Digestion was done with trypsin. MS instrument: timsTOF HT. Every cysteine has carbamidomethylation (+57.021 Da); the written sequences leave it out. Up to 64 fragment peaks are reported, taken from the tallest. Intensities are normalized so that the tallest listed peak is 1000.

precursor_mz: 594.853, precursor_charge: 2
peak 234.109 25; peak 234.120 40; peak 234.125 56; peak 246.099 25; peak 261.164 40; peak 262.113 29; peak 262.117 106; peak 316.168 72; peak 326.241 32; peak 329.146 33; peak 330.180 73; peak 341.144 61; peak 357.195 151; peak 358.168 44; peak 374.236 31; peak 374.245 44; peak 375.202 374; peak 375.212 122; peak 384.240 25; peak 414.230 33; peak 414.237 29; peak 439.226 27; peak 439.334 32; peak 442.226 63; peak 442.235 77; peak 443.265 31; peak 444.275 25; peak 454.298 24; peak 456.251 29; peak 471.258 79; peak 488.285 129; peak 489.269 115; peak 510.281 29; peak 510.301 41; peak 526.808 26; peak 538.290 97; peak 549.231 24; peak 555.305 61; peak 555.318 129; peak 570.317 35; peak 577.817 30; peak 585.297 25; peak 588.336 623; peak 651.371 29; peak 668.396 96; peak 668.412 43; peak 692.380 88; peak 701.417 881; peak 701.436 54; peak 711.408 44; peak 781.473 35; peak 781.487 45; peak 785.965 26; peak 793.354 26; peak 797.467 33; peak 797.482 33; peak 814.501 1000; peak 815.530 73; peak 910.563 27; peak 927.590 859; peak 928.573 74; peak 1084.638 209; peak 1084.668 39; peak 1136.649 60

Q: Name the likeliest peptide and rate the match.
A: NFLLLVDNIK [near certain, 99%]

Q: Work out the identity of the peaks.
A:
234.125,a2
262.117,b2
326.241,internal LLV
329.146,internal VDN
357.195,b3-H2O
374.236,y3
374.245,internal FLL
375.202,b3
442.226,internal LVDN
471.258,b4-NH3
488.285,b4
489.269,y4
570.317,y5-H2O
588.336,y5
701.417,y6
797.482,y7-NH3
814.501,y7
910.563,y8-NH3
927.590,y8